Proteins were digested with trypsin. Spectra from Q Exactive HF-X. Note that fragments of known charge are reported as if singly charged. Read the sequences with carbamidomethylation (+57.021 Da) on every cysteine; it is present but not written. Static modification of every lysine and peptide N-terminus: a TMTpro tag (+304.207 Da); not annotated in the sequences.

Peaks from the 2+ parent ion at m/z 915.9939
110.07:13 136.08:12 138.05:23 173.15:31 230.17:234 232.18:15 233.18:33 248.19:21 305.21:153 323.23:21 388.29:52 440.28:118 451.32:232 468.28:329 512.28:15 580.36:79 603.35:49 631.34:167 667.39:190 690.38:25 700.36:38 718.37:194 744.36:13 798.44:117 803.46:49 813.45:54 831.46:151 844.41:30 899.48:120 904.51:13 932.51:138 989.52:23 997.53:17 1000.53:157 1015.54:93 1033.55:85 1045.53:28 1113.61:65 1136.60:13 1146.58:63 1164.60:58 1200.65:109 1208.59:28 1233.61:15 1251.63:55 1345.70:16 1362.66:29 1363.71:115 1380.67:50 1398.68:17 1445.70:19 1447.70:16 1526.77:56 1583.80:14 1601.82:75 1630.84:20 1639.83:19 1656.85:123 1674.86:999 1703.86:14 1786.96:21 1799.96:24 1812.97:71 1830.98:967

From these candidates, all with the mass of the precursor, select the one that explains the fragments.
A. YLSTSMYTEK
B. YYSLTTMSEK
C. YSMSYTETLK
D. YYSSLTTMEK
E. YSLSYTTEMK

Final answer: B, YYSLTTMSEK.

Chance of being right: 99%
Marked peaks: 136.08 (imm. Y), 305.21 (tag ion), 440.28 (a_1), 451.32 (y_1), 468.28 (b_1), 580.36 (y_2), 603.35 (a_2), 631.34 (b_2), 667.39 (y_3), 690.38 (a_3), 700.36 (b_3-H2O), 718.37 (b_3), 798.44 (y_4), 803.46 (a_4), 813.45 (b_4-H2O), 831.46 (b_4), 899.48 (y_5), 904.51 (a_5), 932.51 (b_5), 1000.53 (y_6), 1015.54 (b_6-H2O), 1033.55 (b_6), 1113.61 (y_7), 1136.60 (a_7), 1146.58 (b_7-H2O), 1164.60 (b_7), 1200.65 (y_8), 1233.61 (b_8-H2O), 1251.63 (b_8), 1345.70 (y_9-H2O), 1362.66 (b_9-H2O), 1363.71 (y_9), 1380.67 (b_9), 1830.98 (precursor)